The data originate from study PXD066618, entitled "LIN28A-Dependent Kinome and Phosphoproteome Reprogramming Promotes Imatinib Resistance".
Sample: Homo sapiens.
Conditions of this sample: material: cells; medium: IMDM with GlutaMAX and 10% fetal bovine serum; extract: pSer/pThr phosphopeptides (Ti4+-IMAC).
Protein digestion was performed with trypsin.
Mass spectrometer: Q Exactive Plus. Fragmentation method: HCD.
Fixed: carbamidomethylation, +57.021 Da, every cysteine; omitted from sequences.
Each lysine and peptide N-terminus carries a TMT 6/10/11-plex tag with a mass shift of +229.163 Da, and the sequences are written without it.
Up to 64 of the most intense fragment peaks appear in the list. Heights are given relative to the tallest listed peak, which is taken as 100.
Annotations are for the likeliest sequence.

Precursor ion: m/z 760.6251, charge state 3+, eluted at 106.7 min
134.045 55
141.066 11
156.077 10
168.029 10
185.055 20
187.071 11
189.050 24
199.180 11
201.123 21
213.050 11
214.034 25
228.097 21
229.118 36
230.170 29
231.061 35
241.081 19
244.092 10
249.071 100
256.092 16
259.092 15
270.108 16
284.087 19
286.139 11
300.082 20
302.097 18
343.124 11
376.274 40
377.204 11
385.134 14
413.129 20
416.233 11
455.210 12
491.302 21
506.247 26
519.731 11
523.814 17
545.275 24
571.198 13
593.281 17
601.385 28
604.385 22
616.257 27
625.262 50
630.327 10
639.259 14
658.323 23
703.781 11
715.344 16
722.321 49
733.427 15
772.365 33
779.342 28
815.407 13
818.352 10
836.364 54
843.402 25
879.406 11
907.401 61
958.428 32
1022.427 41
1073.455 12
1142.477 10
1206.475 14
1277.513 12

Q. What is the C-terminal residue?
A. Aspartate (D).

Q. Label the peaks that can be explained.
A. 134.05 (y1 +D) | 249.07 (y2 +D) | 377.20 (b1 +M[Oxidation]) | 506.25 (b2 +E) | 593.28 (b3 +S) | 722.32 (b4 +E) | 779.34 (b5 +G) | 836.36 (b6 +G) | 907.40 (b7 +A) | 1022.43 (b8 +D) | 231.06 (y2-H2O) | 658.32 (b4-CH4SO) | 715.34 (b5-CH4SO) | 772.37 (b6-CH4SO) | 818.35 (b6-H2O) | 843.40 (b7-CH4SO) | 958.43 (b8-CH4SO) | 1073.46 (b9-CH4SO) | 1206.48 (b10-H3PO4) | 1277.51 (b11-H3PO4) | 879.41 (a7) | 244.09 (int. EGG) | 286.14 (int. GDL) | 302.10 (int. ADD) | 230.17 (tag ion)

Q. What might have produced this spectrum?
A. M[Oxidation]ESEGGADDS[Phospho]AEEGDLLDD, 99%